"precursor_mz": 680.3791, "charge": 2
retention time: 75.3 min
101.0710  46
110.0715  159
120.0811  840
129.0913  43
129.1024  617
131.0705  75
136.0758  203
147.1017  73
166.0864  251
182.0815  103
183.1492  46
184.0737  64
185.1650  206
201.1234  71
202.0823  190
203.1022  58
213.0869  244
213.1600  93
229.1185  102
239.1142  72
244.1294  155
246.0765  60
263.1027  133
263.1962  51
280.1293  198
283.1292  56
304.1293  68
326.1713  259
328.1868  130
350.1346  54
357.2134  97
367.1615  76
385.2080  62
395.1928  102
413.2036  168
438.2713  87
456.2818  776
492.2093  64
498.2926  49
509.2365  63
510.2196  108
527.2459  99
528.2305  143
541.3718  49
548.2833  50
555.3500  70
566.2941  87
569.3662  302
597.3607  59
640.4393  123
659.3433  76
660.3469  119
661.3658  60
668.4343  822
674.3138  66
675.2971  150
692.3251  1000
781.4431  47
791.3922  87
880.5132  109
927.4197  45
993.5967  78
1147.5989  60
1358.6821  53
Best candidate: VIKDLVPDLSNF
Certainty: 99%
Close rivals: none close
Modifications: none | Theoretical neutral mass: 1358.7446 Da | Mass error: -0.7 ppm | Bonds covered: 8 of 11 | Source protein: Succinate dehydrogenase [ubiquinone] iron-sulfur subunit, mitochondrial (SDHB, P21912) | Species: Homo sapiens | Order not shown by the fragments: V1-I2, K3-D4, P7-D8
Interpreted peaks: 120.0811 [immonium F], 166.0864 [y1+], 184.0737 [int. SN-H2O], 185.1650 [a2+], 201.1234 [int. LS], 202.0823 [int. SN], 213.0869 [int. PD], 213.1600 [b2+], 229.1185 [int. DL], 244.1294 [int. KD], 263.1027 [y2-NH3+], 280.1293 [y2+], 326.1713 [int. PDL], 328.1868 [int. DLV], 350.1346 [y3-NH3+], 357.2134 [int. IKD], 367.1615 [y3+], 413.2036 [int. PDLS], 438.2713 [b4-H2O+], 456.2818 [b4+], 527.2459 [int. PDLSN], 541.3718 [a5+], 569.3662 [b5+], 640.4393 [a6+], 668.4343 [b6+], 674.3138 [y6-H2O+], 675.2971 [y6-NH3+], 692.3251 [y6+], 791.3922 [y7+], 880.5132 [b8+], 993.5967 [b9+], 1147.5989 [y10+]

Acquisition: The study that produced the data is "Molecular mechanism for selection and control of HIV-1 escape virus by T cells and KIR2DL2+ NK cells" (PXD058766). Species listed for the study: Homo sapiens and Human immunodeficiency virus 1. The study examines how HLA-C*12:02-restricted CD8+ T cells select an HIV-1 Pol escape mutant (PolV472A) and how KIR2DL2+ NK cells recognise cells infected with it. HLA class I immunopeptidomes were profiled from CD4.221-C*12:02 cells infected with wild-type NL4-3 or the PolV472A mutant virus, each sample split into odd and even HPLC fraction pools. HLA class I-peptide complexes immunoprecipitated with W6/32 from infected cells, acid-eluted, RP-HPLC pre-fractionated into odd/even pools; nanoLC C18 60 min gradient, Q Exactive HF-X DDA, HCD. Enzyme field: none; sample not digested.